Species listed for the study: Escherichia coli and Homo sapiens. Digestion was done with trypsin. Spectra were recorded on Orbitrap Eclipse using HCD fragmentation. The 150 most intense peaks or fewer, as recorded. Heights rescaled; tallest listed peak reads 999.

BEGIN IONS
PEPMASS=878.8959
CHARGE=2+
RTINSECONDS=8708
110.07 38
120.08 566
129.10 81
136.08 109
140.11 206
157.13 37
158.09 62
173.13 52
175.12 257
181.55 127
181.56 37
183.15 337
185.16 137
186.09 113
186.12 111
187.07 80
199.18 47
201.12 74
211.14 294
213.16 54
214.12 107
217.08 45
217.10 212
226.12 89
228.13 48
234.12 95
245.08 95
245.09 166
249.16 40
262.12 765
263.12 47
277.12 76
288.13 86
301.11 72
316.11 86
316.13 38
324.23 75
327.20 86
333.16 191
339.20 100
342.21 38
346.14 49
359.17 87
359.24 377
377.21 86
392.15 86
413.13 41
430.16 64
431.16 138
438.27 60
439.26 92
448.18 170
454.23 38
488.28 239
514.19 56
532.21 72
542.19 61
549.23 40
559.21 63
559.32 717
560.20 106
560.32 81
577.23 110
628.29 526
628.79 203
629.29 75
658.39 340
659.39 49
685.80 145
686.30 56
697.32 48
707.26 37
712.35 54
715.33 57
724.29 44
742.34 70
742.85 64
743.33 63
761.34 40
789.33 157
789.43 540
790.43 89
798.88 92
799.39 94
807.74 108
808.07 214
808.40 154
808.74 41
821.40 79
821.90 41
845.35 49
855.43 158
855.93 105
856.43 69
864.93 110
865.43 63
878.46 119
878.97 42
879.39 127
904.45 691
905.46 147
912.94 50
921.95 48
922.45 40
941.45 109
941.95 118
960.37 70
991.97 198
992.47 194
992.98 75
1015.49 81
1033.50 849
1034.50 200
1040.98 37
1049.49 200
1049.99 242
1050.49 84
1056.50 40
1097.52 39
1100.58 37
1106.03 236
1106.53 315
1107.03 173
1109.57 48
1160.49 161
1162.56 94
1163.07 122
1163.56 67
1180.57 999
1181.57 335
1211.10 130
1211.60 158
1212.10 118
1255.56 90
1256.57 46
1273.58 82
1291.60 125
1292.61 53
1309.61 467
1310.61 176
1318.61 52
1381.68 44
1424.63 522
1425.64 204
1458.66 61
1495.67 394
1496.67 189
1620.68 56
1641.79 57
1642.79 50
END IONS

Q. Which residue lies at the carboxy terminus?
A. Arginine, R.

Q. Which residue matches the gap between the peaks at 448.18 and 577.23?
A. The gap amounts to 129.05; the matching residue is glutamate (E) at residue mass 129.04.

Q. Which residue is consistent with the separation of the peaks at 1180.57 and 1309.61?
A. The gap is 129.04, which matches glutamate (E), residue mass 129.04.

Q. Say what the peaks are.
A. 175.12 is y1; 359.24 is y2; 488.28 is y3; 559.32 is y4; 658.39 is y5; 789.43 is y6; 904.45 is y7; 1033.50 is y8; 1180.57 is y9; 1309.61 is y10; 1424.63 is y11; 1495.67 is y12; 262.12 is b2; 333.16 is b3; 448.18 is b4; 577.23 is b5; 724.29 is b6; 158.09 is y1-NH3; 342.21 is y2-NH3; 1015.49 is y8-H2O; 1162.56 is y9-H2O; 1291.60 is y10-H2O; 245.09 is b2-NH3; 316.13 is b3-NH3; 431.16 is b4-NH3; 559.21 is b5-H2O; 560.20 is b5-NH3; 707.26 is b6-NH3; 234.12 is a2; 549.23 is a5; 186.09 is internal NA; 187.07 is internal AD; 217.08 is internal DE-CO; 245.08 is internal DE; 277.12 is internal EF; 301.11 is internal NAD; 316.11 is internal ADE; 346.14 is internal DMV; 392.15 is internal DEF; 430.16 is internal NADE; 120.08 is imm F; 263.12 is b2 isotope; 560.32 is y4 isotope; 659.39 is y5 isotope; 790.43 is y6 isotope; 905.46 is y7 isotope; 1034.50 is y8 isotope; 1163.56 is y9-H2O isotope; 1181.57 is y9 isotope; 1292.61 is y10-H2O isotope; 1310.61 is y10 isotope; 1425.64 is y11 isotope; 1496.67 is y12 isotope

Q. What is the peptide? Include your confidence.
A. FNADEFEDMVAEK[Propionyl]R 90%